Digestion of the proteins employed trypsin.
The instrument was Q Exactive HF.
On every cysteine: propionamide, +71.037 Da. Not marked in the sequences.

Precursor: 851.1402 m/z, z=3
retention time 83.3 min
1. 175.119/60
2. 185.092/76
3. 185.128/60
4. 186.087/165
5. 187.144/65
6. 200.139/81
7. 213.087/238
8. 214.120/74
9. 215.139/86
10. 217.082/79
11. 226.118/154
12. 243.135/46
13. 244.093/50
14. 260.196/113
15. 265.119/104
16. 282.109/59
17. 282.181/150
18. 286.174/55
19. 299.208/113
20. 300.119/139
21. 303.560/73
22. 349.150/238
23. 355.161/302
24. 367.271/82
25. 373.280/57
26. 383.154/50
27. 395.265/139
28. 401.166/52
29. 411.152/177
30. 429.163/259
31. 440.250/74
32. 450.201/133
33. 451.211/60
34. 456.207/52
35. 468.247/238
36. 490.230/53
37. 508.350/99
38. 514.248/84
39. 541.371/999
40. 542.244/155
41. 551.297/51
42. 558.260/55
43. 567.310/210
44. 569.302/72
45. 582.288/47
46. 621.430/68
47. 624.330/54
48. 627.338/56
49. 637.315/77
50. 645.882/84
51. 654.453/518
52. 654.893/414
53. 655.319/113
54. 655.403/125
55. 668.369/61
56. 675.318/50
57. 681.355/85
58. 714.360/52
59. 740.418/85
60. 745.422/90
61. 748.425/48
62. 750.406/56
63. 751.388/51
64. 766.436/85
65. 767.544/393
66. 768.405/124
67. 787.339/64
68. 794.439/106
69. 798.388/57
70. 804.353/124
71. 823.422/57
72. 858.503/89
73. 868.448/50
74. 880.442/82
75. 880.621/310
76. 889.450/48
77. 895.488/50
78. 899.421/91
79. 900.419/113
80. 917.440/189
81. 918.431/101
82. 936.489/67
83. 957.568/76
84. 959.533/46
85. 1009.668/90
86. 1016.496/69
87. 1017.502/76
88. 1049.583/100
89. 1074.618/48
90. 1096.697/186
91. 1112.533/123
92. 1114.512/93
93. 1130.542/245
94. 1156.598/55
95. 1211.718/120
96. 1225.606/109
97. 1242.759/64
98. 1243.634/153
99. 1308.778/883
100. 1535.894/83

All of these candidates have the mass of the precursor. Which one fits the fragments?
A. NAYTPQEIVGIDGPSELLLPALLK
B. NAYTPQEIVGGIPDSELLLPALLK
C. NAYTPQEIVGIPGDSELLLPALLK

B (NAYTPQEIVGGIPDSELLLPALLK).

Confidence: 99%
Fragment matches: 185.092 (int. PD-CO); 185.128 (int. AL); 186.087 (b2); 187.144 (y3 2+); 213.087 (int. PD); 214.120 (int. VGG); 215.139 (int. EI-CO); 217.082 (int. SE); 226.118 (int. PQ); 243.135 (int. EI); 260.196 (y2); 265.119 (int. YT); 282.109 (int. PDS-H2O); 282.181 (int. LPA); 300.119 (int. PDS); 349.150 (b3); 355.161 (int. PQE); 373.280 (y3); 395.265 (int. LLPA); 429.163 (int. PDSE); 450.201 (b4); 456.207 (int. TPQE); 468.247 (int. PQEI); 490.230 (int. YTPQ); 541.371 (y5); 542.244 (int. PDSEL); 567.310 (int. PQEIV); 645.882 (y12-H2O 2+); 654.453 (y6); 654.893 (y12 2+); 675.318 (b6); 767.544 (y7); 804.353 (b7); 880.621 (y8); 899.421 (b8-H2O); 900.419 (b8-NH3); 917.440 (b8); 1009.668 (y9); 1016.496 (b9); 1017.502 (b9 isotope); 1096.697 (y10); 1112.533 (b11-H2O); 1130.542 (b11); 1211.718 (y11); 1225.606 (b12-H2O); 1243.634 (b12); 1308.778 (y12); 1535.894 (y15)